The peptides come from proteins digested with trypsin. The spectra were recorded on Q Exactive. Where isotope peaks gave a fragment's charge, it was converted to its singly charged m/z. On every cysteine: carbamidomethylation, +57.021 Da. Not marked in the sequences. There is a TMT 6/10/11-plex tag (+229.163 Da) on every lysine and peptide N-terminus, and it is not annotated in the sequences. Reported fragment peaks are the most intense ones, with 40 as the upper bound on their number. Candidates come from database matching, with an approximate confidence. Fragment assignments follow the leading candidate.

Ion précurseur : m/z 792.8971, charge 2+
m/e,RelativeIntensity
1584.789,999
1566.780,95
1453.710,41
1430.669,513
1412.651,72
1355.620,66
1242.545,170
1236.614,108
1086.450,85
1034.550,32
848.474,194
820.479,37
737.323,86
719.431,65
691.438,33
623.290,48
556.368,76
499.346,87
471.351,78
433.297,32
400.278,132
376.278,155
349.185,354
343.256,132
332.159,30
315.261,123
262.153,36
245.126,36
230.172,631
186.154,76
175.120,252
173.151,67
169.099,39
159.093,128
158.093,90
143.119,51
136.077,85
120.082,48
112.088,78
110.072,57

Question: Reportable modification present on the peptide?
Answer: No, there is none to report.

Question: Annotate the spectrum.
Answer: 1584.789 -> p, 230.172 -> cleaved tag, 349.185 -> y_3, 175.120 -> y_1, 848.474 -> b_6, 1242.545 -> y_11, 343.256 -> b_1, 400.278 -> b_2, 159.093 -> Imm-W, 315.261 -> a_1, 1236.614 -> b_9, 158.093 -> y_1-NH3, 499.346 -> b_3, 737.323 -> y_6, 136.077 -> Imm-Y, 1086.450 -> y_9, 112.088 -> Imm-R-NH3, 471.351 -> a_3, 556.368 -> b_4, 719.431 -> b_5, 820.479 -> a_6, 245.126 -> y_2-NH3, 262.153 -> y_2, 691.438 -> a_5, 1034.550 -> b_7, 332.159 -> y_3-NH3

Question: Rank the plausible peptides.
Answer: LGVGYEWSDSSR [99%]

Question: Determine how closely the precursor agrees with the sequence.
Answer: Calc. m/z 792.8964, error +0.9 ppm.

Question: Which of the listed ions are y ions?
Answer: y1, y2, y3, y6, y9 and y11.

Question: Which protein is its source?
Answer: Penicillin G acylase (H16_B2499, Q0JY93), residues 530 to 541.

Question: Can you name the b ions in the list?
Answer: b1, b2, b3, b4, b5, b6, b7 and b9.